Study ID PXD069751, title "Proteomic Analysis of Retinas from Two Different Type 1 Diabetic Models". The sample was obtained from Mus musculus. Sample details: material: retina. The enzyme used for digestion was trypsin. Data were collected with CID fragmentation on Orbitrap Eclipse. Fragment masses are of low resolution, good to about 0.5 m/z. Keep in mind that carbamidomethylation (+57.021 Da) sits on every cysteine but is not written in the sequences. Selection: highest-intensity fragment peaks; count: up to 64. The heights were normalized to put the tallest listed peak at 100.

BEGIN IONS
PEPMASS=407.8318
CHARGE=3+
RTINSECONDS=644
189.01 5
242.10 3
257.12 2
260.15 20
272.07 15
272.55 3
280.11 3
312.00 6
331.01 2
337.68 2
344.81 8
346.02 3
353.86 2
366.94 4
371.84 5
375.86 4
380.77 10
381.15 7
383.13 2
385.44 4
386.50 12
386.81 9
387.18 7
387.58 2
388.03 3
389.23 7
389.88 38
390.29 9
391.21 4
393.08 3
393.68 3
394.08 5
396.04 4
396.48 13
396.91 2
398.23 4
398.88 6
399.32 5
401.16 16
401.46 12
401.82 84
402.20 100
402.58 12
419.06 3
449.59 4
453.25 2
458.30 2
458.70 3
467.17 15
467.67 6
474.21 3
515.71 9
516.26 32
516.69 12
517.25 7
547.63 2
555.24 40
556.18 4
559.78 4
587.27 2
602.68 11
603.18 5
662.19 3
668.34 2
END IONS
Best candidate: QCMQDM[+15.9949]HQK
Est. probability: 85%
Runners-up: QCM[+15.9949]QDMHQK (15%)
Modifications: oxidation on M6
Elemental formula: C46H76N16O17S3
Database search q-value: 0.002
Source protein: Phosducin (Pdc, Q9QW08)
Location: 94-102
Observed mass: 1220.474 Da
Ions assigned for the leading candidate: b2-17 at 272.07; y6^2 at 401.82; y7^2 at 467.17